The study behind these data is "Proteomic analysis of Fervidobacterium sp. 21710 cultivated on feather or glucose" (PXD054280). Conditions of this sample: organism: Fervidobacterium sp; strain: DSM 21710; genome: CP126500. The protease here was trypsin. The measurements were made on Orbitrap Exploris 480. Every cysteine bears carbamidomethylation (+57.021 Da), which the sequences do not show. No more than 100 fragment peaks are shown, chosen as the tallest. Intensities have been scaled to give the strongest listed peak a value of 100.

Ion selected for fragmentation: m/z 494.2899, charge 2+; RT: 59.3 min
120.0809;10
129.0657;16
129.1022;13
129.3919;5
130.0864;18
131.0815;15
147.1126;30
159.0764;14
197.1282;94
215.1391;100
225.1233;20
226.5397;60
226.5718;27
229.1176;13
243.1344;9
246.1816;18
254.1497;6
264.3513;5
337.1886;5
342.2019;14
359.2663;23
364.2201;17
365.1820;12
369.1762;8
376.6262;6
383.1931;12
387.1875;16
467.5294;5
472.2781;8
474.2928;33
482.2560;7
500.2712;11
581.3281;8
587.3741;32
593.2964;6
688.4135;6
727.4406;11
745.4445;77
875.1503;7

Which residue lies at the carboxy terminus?
Residue: lysine (K).

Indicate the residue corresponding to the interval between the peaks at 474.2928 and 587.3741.
Gap: 113.0813 | Match: leucine or isoleucine (L/I) | Residue mass: 113.0841

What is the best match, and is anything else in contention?
EIGTLDLVK
Confidence: 99%
Lower-ranked matches: n/a

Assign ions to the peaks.
215.1391 -> a2; 745.4445 -> y7; 474.2928 -> y4; 587.3741 -> y5; 147.1126 -> y1; 359.2663 -> y3; 225.1233 -> b2-18; 246.1816 -> y2; 130.0864 -> y1-17; 364.2201 -> y7-18^2+; 387.1875 -> int(GTLD); 131.0815 -> int(GT-28); 342.2019 -> int(LDL); 159.0764 -> int(GT); 129.1022 -> y1-18; 229.1176 -> int(LD); 383.1931 -> b4-18; 727.4406 -> y7-18; 243.1344 -> b2

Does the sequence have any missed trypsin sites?
Missed cleavages: none.